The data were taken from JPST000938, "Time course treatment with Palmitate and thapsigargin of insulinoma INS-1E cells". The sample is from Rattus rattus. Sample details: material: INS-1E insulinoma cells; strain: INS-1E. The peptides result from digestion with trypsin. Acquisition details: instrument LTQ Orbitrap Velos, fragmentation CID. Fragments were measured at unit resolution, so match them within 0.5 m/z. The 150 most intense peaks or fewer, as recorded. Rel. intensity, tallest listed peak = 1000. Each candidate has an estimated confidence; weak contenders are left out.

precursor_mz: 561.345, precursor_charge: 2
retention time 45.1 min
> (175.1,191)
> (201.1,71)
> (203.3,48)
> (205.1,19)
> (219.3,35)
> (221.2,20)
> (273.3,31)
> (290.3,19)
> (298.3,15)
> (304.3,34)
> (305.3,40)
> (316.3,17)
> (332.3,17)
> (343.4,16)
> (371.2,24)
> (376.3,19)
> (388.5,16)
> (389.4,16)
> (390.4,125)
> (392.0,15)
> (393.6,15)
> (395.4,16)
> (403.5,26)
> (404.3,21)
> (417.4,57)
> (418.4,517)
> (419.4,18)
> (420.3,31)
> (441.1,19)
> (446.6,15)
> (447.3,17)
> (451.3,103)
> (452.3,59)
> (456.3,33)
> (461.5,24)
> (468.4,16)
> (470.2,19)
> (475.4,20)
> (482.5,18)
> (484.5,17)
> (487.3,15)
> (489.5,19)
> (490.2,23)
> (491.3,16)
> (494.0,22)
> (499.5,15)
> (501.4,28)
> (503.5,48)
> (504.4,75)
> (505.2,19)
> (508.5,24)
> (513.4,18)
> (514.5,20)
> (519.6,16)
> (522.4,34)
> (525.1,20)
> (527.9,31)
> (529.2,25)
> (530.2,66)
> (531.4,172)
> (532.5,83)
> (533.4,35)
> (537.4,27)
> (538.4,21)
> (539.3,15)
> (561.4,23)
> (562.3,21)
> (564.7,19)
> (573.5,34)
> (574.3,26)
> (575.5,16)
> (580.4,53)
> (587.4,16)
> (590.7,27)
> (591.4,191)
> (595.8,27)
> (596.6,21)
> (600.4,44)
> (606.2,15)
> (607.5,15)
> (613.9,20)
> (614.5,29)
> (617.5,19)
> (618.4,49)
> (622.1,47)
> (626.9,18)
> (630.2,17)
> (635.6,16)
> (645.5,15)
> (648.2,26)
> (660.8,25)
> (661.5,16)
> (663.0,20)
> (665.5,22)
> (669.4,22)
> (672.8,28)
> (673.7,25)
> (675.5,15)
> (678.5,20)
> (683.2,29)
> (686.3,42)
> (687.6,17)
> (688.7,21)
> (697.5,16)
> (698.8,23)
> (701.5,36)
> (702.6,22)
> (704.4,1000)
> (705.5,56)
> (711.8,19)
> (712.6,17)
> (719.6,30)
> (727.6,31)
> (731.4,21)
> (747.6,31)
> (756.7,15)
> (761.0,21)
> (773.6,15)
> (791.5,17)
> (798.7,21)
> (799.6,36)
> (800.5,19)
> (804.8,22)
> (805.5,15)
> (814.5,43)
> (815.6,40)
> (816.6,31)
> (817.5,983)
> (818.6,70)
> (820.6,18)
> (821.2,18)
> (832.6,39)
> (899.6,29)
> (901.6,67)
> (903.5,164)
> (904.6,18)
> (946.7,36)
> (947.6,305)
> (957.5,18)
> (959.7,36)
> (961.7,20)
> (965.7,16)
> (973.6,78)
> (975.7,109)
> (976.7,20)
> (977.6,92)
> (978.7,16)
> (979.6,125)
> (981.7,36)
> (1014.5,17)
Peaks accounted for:
704.4	y6+
418.4	b1+
947.6	b6+
175.1	y1+
591.4	y5+
531.4	b2+
390.4	a1+
504.4	y4+
705.5	y6+ isotope
618.4	b3+
503.5	a2+
600.4	b3-H2O+
814.5	b5-H2O+
832.6	b5+
701.5	b4-H2O+
719.6	b4+
702.6	b4-H2O+ isotope
505.2	y4+ isotope
419.4	b1+ isotope
Sequence: (itraq8)-ILSTIDR
Confidence: very strong
Competing matches: none in contention
Mods: an iTRAQ 8-plex tag on the N-terminus | Formula: C42[13C]7H88N13[15N]O15 | Precursor neutral mass: 1120.675 Da